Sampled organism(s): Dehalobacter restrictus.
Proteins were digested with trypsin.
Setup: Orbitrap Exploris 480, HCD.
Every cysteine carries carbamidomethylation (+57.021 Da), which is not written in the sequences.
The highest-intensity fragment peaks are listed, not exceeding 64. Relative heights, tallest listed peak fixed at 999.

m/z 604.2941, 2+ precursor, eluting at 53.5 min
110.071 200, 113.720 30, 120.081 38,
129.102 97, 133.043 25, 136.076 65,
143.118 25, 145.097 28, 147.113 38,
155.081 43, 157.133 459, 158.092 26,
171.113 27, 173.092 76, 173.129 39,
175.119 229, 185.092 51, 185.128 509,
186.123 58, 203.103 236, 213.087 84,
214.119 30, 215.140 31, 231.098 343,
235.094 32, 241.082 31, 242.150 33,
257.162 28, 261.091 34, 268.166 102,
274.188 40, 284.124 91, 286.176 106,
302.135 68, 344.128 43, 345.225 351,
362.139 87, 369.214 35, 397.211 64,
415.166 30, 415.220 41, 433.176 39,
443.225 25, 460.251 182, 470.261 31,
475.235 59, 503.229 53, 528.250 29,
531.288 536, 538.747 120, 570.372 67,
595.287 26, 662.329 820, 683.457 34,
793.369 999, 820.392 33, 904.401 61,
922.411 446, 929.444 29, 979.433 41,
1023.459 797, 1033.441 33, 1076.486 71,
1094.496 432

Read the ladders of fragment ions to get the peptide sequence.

Given a precursor m/z of 604.2941 and a charge of 2+, the neutral mass equals 1206.574 Da.

y ions in order from the C-terminus, measured from water plus a proton (19.018):
y1 175.119: +156.101 = R
y2 274.188: +99.069 = V
y3 345.225: +71.037 = A
y4 460.251: +115.026 = D
y5 531.288: +71.037 = A
y6 662.329: +131.041 = M
y7 793.369: +131.040 = M
y8 922.411: +129.042 = E
y9 1023.459: +101.048 = T
y10 1094.496: +71.037 = A
End of the y ladder to MH+: 113.08 = L/I

b ladder, read from the N-terminal end, beginning with a proton (1.007):
b2 185.128: +184.121 = a gap consistent with A + L/I
b3 286.176: +101.048 = T
b4 415.220: +129.044 = E

It matches IATEMMADAVR, which is 1206.574 Da by calculation. The ladders do not distinguish L from I.

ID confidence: 0.99
Peak annotations: y7 793.369, y6 662.329, y9 1023.459, y5 531.288, b2 185.128, a2 157.133, y8 922.411, y10 1094.496, y3 345.225, internal-TE 231.098, internal-TE-CO 203.103, y1 175.119, y4 460.251, y10-H2O++ 538.747, b3 286.176, b3-H2O 268.166, internal-ATE-H2O 284.124, internal-TEM 362.139, internal-TE-H2O 213.087, internal-AT 173.092, y10-H2O 1076.486, internal-ATE 302.135, b4-H2O 397.211, y8-H2O 904.401, y9-H2O++ 503.229, internal-TEM-H2O 344.128, internal-AT-H2O 155.081, b4 415.220, y2 274.188, internal-ATEM 433.176, internal-EM 261.091, b5-H2O 528.250, internal-AT-CO 145.097, y2-NH3 257.162, internal-AV 171.113, p-H2O++ 595.287, y1-NH3 158.092, internal-AV-CO 143.118, y4-NH3 443.225